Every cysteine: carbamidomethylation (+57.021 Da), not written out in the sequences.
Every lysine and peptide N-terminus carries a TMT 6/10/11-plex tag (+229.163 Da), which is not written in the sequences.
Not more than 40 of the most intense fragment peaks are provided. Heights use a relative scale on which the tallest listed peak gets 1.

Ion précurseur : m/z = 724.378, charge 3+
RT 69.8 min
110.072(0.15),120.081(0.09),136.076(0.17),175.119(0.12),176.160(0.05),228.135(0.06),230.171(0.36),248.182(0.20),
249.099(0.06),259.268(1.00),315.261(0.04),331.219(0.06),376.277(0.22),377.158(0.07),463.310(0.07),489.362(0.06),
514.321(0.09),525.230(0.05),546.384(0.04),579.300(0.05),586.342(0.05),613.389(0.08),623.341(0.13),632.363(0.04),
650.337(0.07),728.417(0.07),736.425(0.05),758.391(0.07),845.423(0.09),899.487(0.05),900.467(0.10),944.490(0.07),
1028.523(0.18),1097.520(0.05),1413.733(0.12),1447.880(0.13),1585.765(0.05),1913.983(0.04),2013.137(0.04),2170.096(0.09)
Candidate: GNIVDGDQIMYICSK
Chance of being right: 0.99
Runners-up: n/a
Modifications: only the fixed ones; Elemental formula: C88[13C]8H157N21[15N]2O29S2; Matched intensity: 34%; Backbone bonds with an ion: 10 of 14; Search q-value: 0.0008; Source protein: Phosphoglucosamine mutase (glmM, O34824); Position in protein: 253-267; Taxon: Bacillus subtilis; Measured neutral mass: 2170.112 Da; Order not fixed by the main ion series: G1-I3, G6-D7, I9-M10
Ion assignments:
- 230.17: intact tag
- 376.28: y1+
- 1028.52: b8+
- 136.08: Imm-Y
- 623.34: y3+
- 900.47: b7+
- 514.32: b3+
- 613.39: b4+
- 728.42: b5+
- 463.31: y2+
- 736.43: y4+
- 899.49: y5+
Further peaks fit a co-eluting peptide: IQDGDSVIFYNFRPDR, 3+, precursor 724.38. Ions: y1+ 175.12, b3+ 586.34, b5+ 758.39, b6+ 845.42, b7+ 944.49, y11+ 1413.73

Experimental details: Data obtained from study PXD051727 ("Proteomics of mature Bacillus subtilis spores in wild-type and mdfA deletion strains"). Organism of origin: Bacillus subtilis PY79. Sample details: strain: PY79; material: mature spores; extract: high pH reversed-phase peptide fraction; fraction: 4. Proteins were subjected to digestion with trypsin. Instrument | Orbitrap Fusion.